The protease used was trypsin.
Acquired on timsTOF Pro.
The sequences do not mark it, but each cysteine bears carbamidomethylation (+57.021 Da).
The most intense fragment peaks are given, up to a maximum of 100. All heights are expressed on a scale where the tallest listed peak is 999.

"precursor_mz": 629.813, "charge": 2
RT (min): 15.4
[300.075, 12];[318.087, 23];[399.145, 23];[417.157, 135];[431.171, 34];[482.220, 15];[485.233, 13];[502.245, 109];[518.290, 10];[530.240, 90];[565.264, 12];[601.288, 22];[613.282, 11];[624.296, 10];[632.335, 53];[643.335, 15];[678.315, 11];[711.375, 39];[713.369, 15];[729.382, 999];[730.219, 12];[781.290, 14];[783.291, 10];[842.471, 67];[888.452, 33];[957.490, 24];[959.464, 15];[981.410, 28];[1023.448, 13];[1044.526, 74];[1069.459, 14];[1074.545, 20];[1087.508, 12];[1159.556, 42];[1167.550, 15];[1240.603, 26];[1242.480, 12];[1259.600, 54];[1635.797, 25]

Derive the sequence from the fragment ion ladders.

The precursor, m/z 629.813 with charge state 2+, has neutral mass 1257.611 Da.

y ladder from the C-terminus, baseline water + proton = 19.018:
y ion 518.290: +499.272 = an unresolved gap
y ion 632.335: +114.045 = a mass that would fit N, or G + G
y ion 729.382: +97.047 = P
y ion 842.471: +113.089 = L/I
y ion 957.490: +115.019 = D
y ion 1044.526: +87.036 = S
y ion 1159.556: +115.030 = D
From the last y ion to the intact peptide (MH+): 99.06 = V

Stepping through the b ions from the N-terminus, beginning from a proton (1.007):
b ion 417.157: +416.150 = an unresolved gap
b ion 530.240: +113.083 = L/I

Together the steps give VDSDLP{114.045}{499.272}, with each open stretch written as its mass. L is written for L/I.

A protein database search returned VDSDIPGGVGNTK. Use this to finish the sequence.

- GG: calculated 114.043, observed 114.045
- VGNTK: calculated 499.275, observed 499.272
Total: 1257.620 Da calculated, 1257.611 Da from the precursor.

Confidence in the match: 0.99
Assigned peaks: y8 at 729.38 | b4 at 417.16 | a5 at 502.25 | b5 at 530.24 | y11 at 1044.53 | y9 at 842.47 | y7 at 632.34 | y12 at 1159.56 | y8-H2O at 711.38 | internal-DSDI at 431.17 | y10 at 957.49 | b4-H2O at 399.15 | y5 at 518.29